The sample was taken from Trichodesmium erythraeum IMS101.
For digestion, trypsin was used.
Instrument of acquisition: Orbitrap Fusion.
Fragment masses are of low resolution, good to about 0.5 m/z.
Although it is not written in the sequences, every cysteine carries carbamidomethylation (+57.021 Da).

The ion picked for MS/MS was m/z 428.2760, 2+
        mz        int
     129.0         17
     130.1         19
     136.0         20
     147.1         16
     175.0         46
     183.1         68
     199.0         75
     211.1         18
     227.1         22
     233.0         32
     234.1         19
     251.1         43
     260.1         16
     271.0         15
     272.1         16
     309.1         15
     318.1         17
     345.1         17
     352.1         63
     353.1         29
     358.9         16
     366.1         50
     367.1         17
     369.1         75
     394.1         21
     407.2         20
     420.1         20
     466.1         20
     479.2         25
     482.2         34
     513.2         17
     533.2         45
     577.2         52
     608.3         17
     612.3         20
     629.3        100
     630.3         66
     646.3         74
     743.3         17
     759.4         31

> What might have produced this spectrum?
IIFIPPR
Conf.: 99%

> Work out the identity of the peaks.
{"175.0": "y1", "199.0": "a2", "227.1": "b2", "272.1": "y2", "352.1": "y3-NH3", "369.1": "y3", "482.2": "y4", "612.3": "y5-NH3", "629.3": "y5"}

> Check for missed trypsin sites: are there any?
Missed sites: 0.

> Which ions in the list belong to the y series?
y1, y2, y3, y4 and y5.

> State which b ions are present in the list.
b2.